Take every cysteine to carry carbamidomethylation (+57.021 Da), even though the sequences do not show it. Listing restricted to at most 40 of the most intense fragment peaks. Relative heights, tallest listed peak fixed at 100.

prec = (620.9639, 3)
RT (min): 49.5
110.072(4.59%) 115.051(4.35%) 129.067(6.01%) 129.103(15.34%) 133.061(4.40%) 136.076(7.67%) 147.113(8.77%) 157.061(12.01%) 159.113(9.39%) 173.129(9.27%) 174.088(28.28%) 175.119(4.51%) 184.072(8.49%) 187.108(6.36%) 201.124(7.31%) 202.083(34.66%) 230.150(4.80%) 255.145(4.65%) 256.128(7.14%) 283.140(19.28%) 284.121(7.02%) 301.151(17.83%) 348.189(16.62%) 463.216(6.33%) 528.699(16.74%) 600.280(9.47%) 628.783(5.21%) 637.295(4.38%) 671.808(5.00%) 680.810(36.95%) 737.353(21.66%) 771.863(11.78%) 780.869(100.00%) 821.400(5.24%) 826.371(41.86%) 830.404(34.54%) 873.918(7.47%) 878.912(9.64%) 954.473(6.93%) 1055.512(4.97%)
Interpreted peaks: 147.113 y1 +K; 348.189 y4 +GGS; 463.216 y5 +D; 600.280 y6 +H; 826.371 y8 +PE; 954.473 y9 +K; 1055.512 y10 +T; 637.295 y11^2 +W[Dioxidation]; 680.810 y12^2 +S; 737.353 y13^2 +L; 780.869 y14^2 +S; 830.404 y15^2 +V; 873.918 y16^2 +S; 202.083 b2 +NS; 301.151 b3 +V; 129.103 y1-18; 628.783 y11-17^2; 671.808 y12-18^2; 771.863 y14-18^2; 821.400 y15-18^2; 184.072 b2-18; 283.140 b3-18; 174.088 a2; 115.051 int. GG; 159.113 int. SV-28; 173.129 int. SL-28; 187.108 int. SV; 201.124 int. SL; 230.150 int. TK; 110.072 immonium H
ID: NSVSLSW[Dioxidation]TKPEHDGGSK [fairly confident]
Mods: dioxidation on W7; Formula: C78H121N23O30; Precursor mass error: +2.6 ppm; Explained intensity: 86%; Organism: Homo sapiens; Neutral mass: 1859.870 Da

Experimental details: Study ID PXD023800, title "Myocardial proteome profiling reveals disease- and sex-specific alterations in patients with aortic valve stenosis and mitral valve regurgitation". Species sampled: Homo sapiens. Left ventricular myocardial biopsies from patients with aortic valve stenosis, mitral valve regurgitation and healthy donor hearts were profiled by label-free proteomics to find disease- and sex-specific protein changes. Individual samples were measured on an Orbitrap Fusion, and a pooled reference peptide mix from all groups was measured on a Q Exactive HF-X. Recorded for this sample: run type: pooled QC; method: Q Exactive HF-X, label-free data-dependent acquisition, unfractionated. The protease used was trypsin. Fragmentation by HCD.